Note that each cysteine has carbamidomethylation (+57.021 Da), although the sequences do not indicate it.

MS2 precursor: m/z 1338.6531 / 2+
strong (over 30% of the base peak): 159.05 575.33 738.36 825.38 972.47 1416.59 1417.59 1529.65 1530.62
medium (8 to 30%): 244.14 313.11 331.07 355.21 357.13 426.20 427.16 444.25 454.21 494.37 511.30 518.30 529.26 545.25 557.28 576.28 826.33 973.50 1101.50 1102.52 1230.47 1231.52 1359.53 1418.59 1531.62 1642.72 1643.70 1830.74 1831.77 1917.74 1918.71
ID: IGWSLTTSGMLLGEEEFSYGYSLK(+8), 99%
PTMs: a heavy SILAC label on K24; Calculated monoisotopic mass: 2675.2920 Da; Bond coverage: 17 of 23; Source protein: Heterogeneous nuclear ribonucleoprotein U (HNRNPU, Q00839); Position in protein: 361-384; Organism: Homo sapiens
Identified fragments: 1416.59: y12+, 1417.59: y12+ M+1, 825.38: y7+, 159.05: Imm-W, 575.33: y5+, 1529.65: y13+, 1530.62: y13+ M+1, 972.47: y8+, 738.36: y6+, 1642.72: y14+, 355.21: y3+, 444.25: b4+, 1643.70: y14+ M+1, 426.20: b4-H2O+, 1101.50: y9+, 1230.47: y10+, 973.50: y8+ M+1, 826.33: y7+ M+1, 1231.52: y10+ M+1, 1918.71: y17+ M+1, 1102.52: y9+ M+1, 518.30: y4+, 529.26: a5+, 1830.74: y16+, 1917.74: y17+, 1359.53: y11+, 557.28: b5+, 357.13: b3+, 576.28: y5+ M+1

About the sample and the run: Species of origin: Homo sapiens. The instrument used was Orbitrap Fusion. Fragment masses are of low resolution, good to about 0.5 m/z.